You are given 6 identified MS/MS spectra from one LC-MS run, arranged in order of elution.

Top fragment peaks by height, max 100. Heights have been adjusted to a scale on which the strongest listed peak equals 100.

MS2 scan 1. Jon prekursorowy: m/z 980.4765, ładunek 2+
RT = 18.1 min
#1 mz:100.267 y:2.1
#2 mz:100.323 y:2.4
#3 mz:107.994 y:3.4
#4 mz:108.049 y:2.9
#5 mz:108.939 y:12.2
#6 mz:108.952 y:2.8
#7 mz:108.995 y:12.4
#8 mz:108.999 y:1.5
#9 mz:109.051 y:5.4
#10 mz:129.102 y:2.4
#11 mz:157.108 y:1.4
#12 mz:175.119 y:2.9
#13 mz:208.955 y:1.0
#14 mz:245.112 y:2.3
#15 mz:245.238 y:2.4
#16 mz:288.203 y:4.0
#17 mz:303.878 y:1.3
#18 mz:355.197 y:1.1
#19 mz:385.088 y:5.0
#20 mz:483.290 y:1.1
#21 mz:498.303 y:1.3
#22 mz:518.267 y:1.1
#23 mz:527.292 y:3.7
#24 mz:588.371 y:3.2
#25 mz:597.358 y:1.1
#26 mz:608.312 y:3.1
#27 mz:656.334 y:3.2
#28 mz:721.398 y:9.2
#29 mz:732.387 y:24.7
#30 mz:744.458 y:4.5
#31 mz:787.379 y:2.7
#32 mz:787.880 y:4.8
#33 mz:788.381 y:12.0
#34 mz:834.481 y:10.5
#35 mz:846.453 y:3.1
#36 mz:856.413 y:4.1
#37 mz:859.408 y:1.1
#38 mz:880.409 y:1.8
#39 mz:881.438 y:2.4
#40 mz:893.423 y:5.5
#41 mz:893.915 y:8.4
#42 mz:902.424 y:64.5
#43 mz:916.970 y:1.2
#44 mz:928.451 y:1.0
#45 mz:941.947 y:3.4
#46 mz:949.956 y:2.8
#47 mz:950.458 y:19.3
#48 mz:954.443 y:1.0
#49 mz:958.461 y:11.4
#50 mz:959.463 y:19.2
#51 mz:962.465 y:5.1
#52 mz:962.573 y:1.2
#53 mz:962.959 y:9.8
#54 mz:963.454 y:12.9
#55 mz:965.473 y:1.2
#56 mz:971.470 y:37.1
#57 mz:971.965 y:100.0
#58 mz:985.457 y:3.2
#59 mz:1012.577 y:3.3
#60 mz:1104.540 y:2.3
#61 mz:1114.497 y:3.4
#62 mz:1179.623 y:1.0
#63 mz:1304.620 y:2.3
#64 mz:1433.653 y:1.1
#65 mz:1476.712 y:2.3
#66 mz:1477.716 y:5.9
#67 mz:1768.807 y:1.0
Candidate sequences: {"RQLEEAEEEATRANASR": "99%"}
Formula: C77H130N28O32; Theoretical neutral mass: 1958.9406 Da; Precursor error: -1.1 ppm; Cleavages seen: 8 of 16; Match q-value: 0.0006; Precursor neutral mass: 1958.938 Da
Annotated peaks: y1 (175.119), y5 (518.267), y8 (846.453), y10 (1104.540), y12 (1304.620), y13 (1433.653), y16^2 (902.424), b4 (527.292), b5 (656.334), b7 (856.413), b8 (985.457), b9 (1114.497), b16^2 (893.423), y1-H2O (157.108), y9-NH3 (958.461), y16-NH3^2 (893.915), b16-NH3 (1768.807), p-H2O^2 (971.470), p-NH3^2 (971.965)

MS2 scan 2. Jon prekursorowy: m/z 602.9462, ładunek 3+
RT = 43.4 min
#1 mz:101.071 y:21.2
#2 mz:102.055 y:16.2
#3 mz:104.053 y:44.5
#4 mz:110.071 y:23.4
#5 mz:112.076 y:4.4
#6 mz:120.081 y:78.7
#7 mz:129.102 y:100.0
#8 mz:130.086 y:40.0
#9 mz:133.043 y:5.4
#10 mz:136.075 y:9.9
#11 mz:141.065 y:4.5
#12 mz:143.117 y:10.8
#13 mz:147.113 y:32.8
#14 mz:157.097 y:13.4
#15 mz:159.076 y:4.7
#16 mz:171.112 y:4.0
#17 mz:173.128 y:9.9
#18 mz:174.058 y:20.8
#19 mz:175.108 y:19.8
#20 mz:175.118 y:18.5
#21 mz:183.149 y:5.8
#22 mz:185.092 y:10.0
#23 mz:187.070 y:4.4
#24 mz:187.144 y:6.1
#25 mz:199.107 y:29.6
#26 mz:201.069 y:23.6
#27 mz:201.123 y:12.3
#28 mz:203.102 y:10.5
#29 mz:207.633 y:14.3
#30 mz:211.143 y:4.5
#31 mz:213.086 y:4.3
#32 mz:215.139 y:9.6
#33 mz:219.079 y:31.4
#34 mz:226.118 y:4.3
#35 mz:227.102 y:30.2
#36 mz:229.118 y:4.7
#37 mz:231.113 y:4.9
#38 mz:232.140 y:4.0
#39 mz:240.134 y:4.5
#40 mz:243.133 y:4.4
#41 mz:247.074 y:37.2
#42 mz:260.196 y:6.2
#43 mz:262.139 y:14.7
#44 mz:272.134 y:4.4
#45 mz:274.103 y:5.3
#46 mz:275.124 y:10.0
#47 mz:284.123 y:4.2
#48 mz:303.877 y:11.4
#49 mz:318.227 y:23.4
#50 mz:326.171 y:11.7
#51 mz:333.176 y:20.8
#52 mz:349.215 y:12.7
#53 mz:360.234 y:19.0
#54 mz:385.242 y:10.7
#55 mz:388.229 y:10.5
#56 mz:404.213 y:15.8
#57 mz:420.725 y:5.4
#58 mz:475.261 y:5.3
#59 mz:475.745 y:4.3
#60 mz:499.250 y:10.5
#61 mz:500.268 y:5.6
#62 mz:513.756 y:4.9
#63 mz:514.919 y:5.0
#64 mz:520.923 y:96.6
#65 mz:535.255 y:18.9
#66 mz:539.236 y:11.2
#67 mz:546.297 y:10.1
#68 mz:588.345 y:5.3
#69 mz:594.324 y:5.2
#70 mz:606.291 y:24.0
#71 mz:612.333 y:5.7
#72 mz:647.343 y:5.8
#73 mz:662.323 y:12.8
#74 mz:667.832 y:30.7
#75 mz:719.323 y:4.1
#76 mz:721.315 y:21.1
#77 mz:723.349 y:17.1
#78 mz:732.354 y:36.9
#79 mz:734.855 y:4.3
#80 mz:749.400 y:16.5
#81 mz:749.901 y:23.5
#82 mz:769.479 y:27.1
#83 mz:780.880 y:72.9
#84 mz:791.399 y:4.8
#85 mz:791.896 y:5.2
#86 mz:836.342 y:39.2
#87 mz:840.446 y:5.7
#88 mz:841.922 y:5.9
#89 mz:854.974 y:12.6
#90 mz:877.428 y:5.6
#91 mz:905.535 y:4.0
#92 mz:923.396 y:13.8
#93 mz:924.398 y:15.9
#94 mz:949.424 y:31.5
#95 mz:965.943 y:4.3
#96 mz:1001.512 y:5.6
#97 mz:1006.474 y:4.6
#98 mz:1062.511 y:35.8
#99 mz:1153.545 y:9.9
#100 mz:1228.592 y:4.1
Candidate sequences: {"MDPEGSKLLDDAMAADK": "99%"}
Formula: C74H123N19O29S2; Theoretical neutral mass: 1805.8176 Da; Precursor error: -0.4 ppm; Cleavages seen: 13 of 16; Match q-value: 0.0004; Precursor neutral mass: 1805.817 Da
Annotated peaks: y1 (147.113), y2 (262.139), y3 (333.176), y4 (404.213), y5 (535.255), y6 (606.291), y7 (721.315), y8 (836.342), y9 (949.424), y10 (1062.511), y13^2 (667.832), y14^2 (732.354), y15^2 (780.880), y15^3 (520.923), b2 (247.074), y1-H2O (129.102), y1-NH3 (130.086), y14-H2O^2 (723.349), a2 (219.079), internal-EGS (274.103), internal-PEG (284.123), internal-PEGSK (499.250), internal-PEGSKL (612.333), Imm-E (102.055), Imm-M (104.053)

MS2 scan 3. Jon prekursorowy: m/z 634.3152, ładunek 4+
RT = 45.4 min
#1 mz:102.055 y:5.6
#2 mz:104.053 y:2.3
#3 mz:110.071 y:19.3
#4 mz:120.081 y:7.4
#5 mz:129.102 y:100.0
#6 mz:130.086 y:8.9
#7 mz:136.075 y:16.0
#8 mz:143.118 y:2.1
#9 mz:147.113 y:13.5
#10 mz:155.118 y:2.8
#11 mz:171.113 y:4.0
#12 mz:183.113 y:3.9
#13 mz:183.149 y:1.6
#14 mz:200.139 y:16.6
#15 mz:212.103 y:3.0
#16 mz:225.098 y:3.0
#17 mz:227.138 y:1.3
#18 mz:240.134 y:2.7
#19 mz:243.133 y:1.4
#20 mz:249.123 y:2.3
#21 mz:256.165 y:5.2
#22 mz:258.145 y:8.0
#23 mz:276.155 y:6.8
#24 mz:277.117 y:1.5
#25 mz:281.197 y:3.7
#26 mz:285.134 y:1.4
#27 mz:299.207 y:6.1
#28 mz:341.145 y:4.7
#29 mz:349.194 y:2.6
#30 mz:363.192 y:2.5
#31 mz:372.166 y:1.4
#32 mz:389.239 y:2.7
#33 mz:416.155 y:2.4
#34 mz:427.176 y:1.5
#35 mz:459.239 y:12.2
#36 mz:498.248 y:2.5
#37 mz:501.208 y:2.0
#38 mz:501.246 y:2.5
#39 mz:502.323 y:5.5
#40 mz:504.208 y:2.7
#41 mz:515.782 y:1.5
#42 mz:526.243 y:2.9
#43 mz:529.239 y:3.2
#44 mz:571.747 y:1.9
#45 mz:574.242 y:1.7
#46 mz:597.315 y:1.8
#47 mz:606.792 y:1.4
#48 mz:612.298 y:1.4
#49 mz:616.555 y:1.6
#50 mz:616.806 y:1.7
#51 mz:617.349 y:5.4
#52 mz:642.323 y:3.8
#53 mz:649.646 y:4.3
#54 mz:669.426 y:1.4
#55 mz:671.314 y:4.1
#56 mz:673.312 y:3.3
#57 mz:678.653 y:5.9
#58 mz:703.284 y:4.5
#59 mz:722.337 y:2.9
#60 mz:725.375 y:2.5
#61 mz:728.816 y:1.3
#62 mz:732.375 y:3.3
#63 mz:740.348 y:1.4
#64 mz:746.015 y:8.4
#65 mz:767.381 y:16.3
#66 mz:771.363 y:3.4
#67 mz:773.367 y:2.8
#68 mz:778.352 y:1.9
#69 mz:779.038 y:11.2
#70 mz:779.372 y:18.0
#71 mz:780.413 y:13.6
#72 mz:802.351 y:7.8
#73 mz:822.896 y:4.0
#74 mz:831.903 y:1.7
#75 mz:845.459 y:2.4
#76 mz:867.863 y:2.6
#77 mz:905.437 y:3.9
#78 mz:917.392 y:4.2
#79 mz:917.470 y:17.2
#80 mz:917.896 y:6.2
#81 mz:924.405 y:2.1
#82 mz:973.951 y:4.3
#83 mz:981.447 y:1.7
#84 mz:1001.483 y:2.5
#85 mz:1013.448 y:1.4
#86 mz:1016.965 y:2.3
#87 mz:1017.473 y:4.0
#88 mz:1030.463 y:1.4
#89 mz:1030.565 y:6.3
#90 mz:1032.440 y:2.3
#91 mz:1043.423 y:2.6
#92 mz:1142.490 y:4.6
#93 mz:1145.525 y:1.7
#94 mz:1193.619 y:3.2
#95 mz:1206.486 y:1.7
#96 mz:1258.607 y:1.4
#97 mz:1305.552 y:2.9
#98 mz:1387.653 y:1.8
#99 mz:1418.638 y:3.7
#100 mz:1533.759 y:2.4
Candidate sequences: {"AKVAMSHFEPNEYIHYDLLEK": "99%"}
Formula: C116H172N28O34S; Theoretical neutral mass: 2533.2311 Da; Precursor error: +0.2 ppm; Cleavages seen: 19 of 20; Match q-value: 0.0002; Precursor neutral mass: 2533.232 Da
Annotated peaks: y1 (147.113), y2 (276.155), y3 (389.239), y4 (502.323), y5 (617.349), y6 (780.413), y7 (917.470), y7^2 (459.239), y8^2 (515.782), y9 (1193.619), y9^2 (597.315), y12 (1533.759), y12^2 (767.381), y13^2 (831.903), y14^2 (905.437), y15^3 (649.646), y16^2 (1017.473), y16^3 (678.653), y17^3 (722.337), y18^3 (746.015), y19^3 (779.038), y20^4 (616.555), b2 (200.139), b3 (299.207), b7 (725.375), b7^2 (363.192), b9 (1001.483), b9^2 (501.246), b11^2 (606.792), b12^2 (671.314), b17^2 (1016.965), y1-H2O (129.102), y1-NH3 (130.086), y2-H2O (258.145), y13-H2O^2 (822.896), b2-NH3 (183.113), b3-H2O (281.197), internal-VA-CO (143.118), internal-VA (171.113), internal-PN (212.103), internal-SH (225.098), internal-LE (243.133), internal-FE-CO (249.123), internal-FE (277.117), internal-HF (285.134), internal-EPN (341.145), internal-SHF (372.166), internal-HYD (416.155), internal-AMSH (427.176), internal-SHFE (501.208), internal-PNEY (504.208), internal-IHYD (529.239), Imm-E (102.055), Imm-M (104.053), Imm-H (110.071), Imm-F (120.081), Imm-Y (136.075), y20^4 13C (616.806), y19^3 13C (779.372)

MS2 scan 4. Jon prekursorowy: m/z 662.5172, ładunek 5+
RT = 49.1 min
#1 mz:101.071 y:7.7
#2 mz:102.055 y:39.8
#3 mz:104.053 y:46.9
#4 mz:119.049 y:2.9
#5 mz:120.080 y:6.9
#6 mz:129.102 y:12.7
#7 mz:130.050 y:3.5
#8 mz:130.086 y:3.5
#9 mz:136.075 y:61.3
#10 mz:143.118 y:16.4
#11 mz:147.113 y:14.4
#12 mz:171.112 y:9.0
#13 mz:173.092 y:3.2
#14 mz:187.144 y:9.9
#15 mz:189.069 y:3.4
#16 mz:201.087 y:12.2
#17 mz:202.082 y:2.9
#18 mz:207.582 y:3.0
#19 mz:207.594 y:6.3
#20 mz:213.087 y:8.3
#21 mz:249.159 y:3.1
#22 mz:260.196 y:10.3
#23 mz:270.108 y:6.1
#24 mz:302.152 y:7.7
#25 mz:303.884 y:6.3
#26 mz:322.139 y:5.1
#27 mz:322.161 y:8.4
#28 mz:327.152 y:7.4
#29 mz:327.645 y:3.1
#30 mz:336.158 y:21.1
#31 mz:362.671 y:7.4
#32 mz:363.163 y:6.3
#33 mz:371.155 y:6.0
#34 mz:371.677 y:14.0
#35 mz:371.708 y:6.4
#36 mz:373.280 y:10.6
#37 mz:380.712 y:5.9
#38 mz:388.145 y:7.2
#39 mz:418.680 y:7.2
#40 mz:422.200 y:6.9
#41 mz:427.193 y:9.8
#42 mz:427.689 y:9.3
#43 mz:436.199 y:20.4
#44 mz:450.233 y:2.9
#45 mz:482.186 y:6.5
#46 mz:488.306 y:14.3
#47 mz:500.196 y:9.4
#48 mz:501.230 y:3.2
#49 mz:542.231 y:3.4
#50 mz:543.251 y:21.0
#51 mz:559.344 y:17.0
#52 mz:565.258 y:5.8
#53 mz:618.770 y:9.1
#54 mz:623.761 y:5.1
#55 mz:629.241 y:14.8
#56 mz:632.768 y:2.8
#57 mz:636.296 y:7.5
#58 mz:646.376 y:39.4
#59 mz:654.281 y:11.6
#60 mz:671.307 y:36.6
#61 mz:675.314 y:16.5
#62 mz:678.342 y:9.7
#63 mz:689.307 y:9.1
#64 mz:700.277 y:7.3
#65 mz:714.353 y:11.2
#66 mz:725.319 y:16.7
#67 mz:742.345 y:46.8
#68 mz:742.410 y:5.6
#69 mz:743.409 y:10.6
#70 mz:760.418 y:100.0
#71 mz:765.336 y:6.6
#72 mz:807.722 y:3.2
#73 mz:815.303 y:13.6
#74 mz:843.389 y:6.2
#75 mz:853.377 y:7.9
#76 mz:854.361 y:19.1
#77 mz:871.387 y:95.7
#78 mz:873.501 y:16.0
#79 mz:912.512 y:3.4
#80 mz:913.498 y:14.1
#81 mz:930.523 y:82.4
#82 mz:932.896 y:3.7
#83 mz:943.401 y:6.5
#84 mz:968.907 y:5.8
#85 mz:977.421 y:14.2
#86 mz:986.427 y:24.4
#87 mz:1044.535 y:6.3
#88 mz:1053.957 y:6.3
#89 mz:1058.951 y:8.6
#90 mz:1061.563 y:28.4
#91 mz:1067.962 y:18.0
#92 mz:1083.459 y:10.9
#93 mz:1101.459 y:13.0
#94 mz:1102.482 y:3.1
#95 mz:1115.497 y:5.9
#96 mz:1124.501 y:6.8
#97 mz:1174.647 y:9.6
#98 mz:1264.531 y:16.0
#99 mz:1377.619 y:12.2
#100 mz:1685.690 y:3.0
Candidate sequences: {"QREEQAEPDGTEEADKSAYLMGLNSADLLK": "99%"}
Formula: C138H222N38O54S; Theoretical neutral mass: 3307.5514 Da; Precursor error: -0.5 ppm; Cleavages seen: 18 of 29; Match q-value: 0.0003; Precursor neutral mass: 3307.550 Da
Annotated peaks: y1 (147.113), y2 (260.196), y3 (373.280), y3^2 (187.144), y4 (488.306), y5 (559.344), y6 (646.376), y7 (760.418), y7^2 (380.712), y8 (873.501), y9 (930.523), y10 (1061.563), y11 (1174.647), b4 (543.251), b5 (671.307), b5^2 (336.158), b6 (742.345), b6^2 (371.677), b7 (871.387), b7^2 (436.199), b9 (1083.459), b15 (1685.690), b18^2 (986.427), b19^2 (1067.962), b20^2 (1124.501), y1-H2O (129.102), y1-NH3 (130.086), y7-H2O (742.410), y7-H2O^2 (371.708), y9-H2O (912.512), y9-NH3 (913.498), y10-NH3 (1044.535), b5-NH3 (654.281), b5-H2O^2 (327.152), b5-NH3^2 (327.645), b6-NH3 (725.319), b6-H2O^2 (362.671), b6-NH3^2 (363.163), b7-H2O (853.377), b7-NH3 (854.361), b7-H2O^2 (427.193), b7-NH3^2 (427.689), b18-H2O^2 (977.421), b19-H2O^2 (1058.951), b20-H2O^2 (1115.497), a1 (101.071), a6 (714.353), a7 (843.389), internal-GL-CO (143.118), internal-GL (171.112), internal-AE-CO (173.092), internal-MG (189.069), internal-AE (201.087), internal-NS (202.082), internal-PD (213.087), internal-PDG (270.108), internal-LMG (302.152), internal-SAY (322.139), internal-PDGT (371.155), internal-NSAD (388.145), internal-KSAY (450.233), internal-PDGTE (500.196), internal-PDGTEE (629.241), Imm-E (102.055), Imm-M (104.053), Imm-Y (136.075)

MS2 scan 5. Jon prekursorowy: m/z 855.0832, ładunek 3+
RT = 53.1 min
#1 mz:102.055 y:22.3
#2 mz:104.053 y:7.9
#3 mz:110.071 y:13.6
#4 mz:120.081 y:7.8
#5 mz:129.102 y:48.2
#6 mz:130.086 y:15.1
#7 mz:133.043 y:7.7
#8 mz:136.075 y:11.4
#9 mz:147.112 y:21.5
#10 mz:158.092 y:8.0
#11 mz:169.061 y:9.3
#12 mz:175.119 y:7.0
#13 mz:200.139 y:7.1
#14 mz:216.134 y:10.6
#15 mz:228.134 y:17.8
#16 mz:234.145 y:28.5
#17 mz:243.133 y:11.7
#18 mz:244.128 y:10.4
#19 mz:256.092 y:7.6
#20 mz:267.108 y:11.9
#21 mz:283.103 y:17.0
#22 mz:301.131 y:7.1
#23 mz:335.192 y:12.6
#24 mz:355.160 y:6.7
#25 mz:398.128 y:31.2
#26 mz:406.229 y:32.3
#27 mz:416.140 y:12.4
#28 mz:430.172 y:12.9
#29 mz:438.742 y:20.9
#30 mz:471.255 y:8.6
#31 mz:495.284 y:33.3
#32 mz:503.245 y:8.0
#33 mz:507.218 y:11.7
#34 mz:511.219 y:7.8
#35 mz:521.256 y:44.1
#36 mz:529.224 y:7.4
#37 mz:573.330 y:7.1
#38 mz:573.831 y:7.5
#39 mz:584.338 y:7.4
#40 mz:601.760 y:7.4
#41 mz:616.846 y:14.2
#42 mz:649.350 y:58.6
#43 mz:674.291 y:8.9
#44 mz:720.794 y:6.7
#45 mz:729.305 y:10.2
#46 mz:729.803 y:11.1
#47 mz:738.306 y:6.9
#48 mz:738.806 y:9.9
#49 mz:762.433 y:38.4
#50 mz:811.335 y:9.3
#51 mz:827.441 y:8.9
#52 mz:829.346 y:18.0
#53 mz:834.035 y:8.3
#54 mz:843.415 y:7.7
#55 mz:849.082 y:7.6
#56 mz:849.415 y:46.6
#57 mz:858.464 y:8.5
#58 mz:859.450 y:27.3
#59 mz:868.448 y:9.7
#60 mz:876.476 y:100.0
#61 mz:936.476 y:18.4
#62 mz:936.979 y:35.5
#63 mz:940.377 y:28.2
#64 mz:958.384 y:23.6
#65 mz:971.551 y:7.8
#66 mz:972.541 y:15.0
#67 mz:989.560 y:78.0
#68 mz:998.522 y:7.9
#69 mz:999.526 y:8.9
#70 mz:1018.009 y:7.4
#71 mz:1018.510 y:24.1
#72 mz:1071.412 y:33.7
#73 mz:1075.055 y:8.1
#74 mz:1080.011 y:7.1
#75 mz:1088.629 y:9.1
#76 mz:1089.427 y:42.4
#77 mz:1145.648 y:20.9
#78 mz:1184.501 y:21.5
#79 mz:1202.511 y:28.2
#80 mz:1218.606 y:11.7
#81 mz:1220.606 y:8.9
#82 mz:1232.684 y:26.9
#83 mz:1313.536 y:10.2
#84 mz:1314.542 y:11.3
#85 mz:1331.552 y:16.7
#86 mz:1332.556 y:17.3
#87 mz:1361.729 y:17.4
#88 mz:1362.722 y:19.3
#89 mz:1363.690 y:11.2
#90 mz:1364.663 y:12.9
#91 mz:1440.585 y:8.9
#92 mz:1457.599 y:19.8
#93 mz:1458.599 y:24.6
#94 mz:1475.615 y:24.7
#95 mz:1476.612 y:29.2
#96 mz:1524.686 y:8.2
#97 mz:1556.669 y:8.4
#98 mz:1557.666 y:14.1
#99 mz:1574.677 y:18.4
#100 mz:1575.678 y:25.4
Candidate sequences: {"EGNDLYHEMIESGVINLKDATSK": "99%"}
Formula: C109H175N29O40S; Theoretical neutral mass: 2562.2272 Da; Precursor error: +0.2 ppm; Cleavages seen: 19 of 22; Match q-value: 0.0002; Precursor neutral mass: 2562.228 Da
Annotated peaks: y1 (147.112), y2 (234.145), y3 (335.192), y4 (406.229), y5 (521.256), y6 (649.350), y7 (762.433), y8 (876.476), y8^2 (438.742), y9 (989.560), y9^2 (495.284), y10 (1088.629), y11 (1145.648), y11^2 (573.330), y12 (1232.684), y12^2 (616.846), y13 (1361.729), y17^2 (936.476), y18^2 (1018.009), b4 (416.140), b5 (529.224), b7 (829.346), b8 (958.384), b9 (1089.427), b10 (1202.511), b10^2 (601.760), b11 (1331.552), b13 (1475.615), b13^2 (738.306), b14 (1574.677), y1-H2O (129.102), y1-NH3 (130.086), y2-H2O (216.134), y5-H2O (503.245), y8-H2O (858.464), y8-NH3 (859.450), y9-H2O (971.551), y9-NH3 (972.541), b2-H2O (169.061), b3-H2O (283.103), b4-H2O (398.128), b5-H2O (511.219), b7-H2O (811.335), b8-H2O (940.377), b9-H2O (1071.412), b10-H2O (1184.501), b11-H2O (1313.536), b13-H2O (1457.599), b13-H2O^2 (729.305), b14-H2O (1556.669), a1 (102.055), p-H2O^3 (849.082), internal-IN-CO (200.139), internal-IN (228.134), internal-IE (243.133), internal-KD (244.128), internal-HE (267.108), internal-YH (301.131), internal-YHE (430.172), internal-NLKD (471.255), Imm-M (104.053), Imm-H (110.071), Imm-Y (136.075), y11^2 13C (573.831), b13-H2O^2 13C (729.803), b13^2 13C (738.806), y17^2 13C (936.979), b11-H2O 13C (1314.542), b11 13C (1332.556), y13 13C (1362.722), b13-H2O 13C (1458.599), b13 13C (1476.612), b14-H2O 13C (1557.666), b14 13C (1575.678)

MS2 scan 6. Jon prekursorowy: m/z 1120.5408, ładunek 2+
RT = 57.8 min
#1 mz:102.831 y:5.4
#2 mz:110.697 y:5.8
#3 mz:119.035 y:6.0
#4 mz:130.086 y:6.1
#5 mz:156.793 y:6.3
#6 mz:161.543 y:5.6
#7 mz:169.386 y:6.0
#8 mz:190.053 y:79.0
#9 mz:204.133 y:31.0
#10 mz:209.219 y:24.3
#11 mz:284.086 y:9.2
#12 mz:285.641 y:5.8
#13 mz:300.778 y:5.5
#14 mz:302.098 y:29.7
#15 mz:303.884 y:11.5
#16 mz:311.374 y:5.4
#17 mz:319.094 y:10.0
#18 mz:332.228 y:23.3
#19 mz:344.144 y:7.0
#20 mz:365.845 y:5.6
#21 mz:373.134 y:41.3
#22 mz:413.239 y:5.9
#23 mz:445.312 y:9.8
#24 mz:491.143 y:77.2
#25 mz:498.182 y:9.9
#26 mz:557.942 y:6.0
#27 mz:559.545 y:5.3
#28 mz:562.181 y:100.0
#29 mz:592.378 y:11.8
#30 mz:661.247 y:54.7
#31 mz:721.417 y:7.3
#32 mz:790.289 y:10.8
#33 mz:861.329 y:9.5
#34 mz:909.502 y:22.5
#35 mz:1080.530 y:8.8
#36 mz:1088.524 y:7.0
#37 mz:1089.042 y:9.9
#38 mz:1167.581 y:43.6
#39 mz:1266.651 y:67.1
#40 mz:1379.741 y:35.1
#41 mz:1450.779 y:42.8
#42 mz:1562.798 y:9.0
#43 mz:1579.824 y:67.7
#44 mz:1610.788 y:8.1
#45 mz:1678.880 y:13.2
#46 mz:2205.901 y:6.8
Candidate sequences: {"(ac)-M(ox)EGDAVEAIVEESETFIKGK": "99%"}
Formula: C96H154N22O37S; Theoretical neutral mass: 2239.0566 Da; Precursor error: +4.7 ppm; Cleavages seen: 14 of 19; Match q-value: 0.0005; Precursor neutral mass: 2239.067 Da
Annotated peaks: y2 (204.133), y3 (332.228), y4 (445.312), y5 (592.378), y8 (909.502), y10 (1167.581), y11 (1266.651), y12 (1379.741), y13 (1450.779), y14 (1579.824), y15 (1678.880), b1 (190.053), b2 (319.094), b4 (491.143), b5 (562.181), b6 (661.247), b7 (790.289), b8 (861.329), y1-NH3 (130.086), y14-NH3 (1562.798), b5-CH4SO (498.182), internal-EGD-H2O (284.086), internal-EGD (302.098), internal-EGDA (373.134), internal-VEAI (413.239)

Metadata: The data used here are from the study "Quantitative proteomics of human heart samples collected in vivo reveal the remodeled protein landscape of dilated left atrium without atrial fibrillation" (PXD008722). Sample source (organism): Homo sapiens. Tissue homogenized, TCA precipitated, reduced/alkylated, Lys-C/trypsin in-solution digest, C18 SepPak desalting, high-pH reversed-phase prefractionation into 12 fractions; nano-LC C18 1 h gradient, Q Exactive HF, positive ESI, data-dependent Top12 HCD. Digestion protease: trypsin. Fragmentation type: HCD.